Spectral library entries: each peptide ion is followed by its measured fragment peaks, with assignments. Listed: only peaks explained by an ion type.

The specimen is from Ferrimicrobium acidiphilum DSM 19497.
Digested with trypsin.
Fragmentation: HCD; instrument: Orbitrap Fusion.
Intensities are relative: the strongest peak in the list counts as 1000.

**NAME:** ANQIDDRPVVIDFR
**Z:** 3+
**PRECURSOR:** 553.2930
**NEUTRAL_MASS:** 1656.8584
#Mass|Abund|annotation
158.09|26|a2
169.06|115|b2-NH3
175.12|32|y1
186.09|166|b2
197.13|18|internal PV
243.11|45|internal NQ
297.12|79|b3-NH3
314.15|139|b3
322.19|817|y2
427.23|21|b4
437.22|78|y3
491.60|20|y12+++
501.30|113|y8++
547.62|38|p-NH3+++
550.30|130|y4
558.81|371|y9++
616.33|1000|y10++
649.37|102|y5
660.34|21|b12-NH3++
672.87|766|y11++
727.89|72|y12-H2O++
728.38|238|y12-NH3++
736.90|663|y12++
748.44|26|y6
785.41|45|y13-NH3++
793.92|56|y13++
794.42|62|y13++ isotope
845.49|86|y7
992.49|21|b9-NH3
//
Estimated confidence: 0.99

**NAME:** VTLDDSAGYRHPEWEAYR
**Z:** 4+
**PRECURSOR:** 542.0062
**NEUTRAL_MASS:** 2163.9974
#Mass|Abund|annotation
173.13|187|a2
183.11|30|b2-H2O
187.14|201|internal TL-CO
201.12|139|b2
215.14|53|internal TL
227.10|46|internal PE
229.12|32|internal LD
330.17|26|internal TLD
344.15|26|internal LDD
409.22|33|y3
475.72|237|y7++
537.75|32|p-NH3++++
538.26|35|y4
579.60|116|y14+++
617.94|202|y15+++
618.28|275|y15+++ isotope
622.30|21|y9++
655.64|725|y16+++
655.97|1000|y16+++ isotope
689.32|518|y17+++
689.65|742|y17+++ isotope
703.83|29|y10++
704.34|33|y10++ isotope
724.34|184|y5
732.35|228|y11++
767.86|150|y12++
811.38|233|y13++
853.39|57|y6
868.89|280|y14++
917.90|60|y15-NH3++
926.41|665|y15++
950.44|84|y7
982.95|36|y16++
1087.49|23|y8
//
Estimated confidence: 0.99

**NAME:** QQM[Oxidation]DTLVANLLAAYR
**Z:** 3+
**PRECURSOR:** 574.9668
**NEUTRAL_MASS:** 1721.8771
#Mass|Abund|annotation
175.12|106|y1
409.22|230|y3
480.26|793|y4
593.34|1000|y5
603.22|162|b5-NH3
715.31|251|b6-H2O
733.32|536|b6
820.47|441|y7
832.39|283|b7
874.48|135|y8-NH3
891.51|282|y8
//
Estimated confidence: 0.99